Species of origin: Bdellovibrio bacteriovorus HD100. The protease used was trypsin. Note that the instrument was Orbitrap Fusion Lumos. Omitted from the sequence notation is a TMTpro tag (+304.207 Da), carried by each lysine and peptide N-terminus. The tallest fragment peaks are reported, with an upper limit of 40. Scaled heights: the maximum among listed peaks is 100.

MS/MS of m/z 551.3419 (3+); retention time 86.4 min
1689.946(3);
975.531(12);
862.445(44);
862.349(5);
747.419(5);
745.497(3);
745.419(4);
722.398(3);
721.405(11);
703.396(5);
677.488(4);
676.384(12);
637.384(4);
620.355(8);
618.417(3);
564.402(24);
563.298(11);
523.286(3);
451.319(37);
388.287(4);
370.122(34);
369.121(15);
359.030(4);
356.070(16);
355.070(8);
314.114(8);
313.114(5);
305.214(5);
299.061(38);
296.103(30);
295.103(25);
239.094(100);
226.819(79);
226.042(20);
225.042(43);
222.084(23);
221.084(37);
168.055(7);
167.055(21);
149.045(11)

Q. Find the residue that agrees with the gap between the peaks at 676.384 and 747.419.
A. The interval measures 71.035 and matches alanine (A), residue mass 71.037.

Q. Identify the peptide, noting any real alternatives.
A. EELADLILK (0.99)

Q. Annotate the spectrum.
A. [(305.21, "tag ion"), (451.32, "y1+"), (563.30, "b2+"), (564.40, "y2+"), (676.38, "b3+"), (677.49, "y3+"), (747.42, "b4+"), (862.45, "b5+"), (975.53, "b6+")]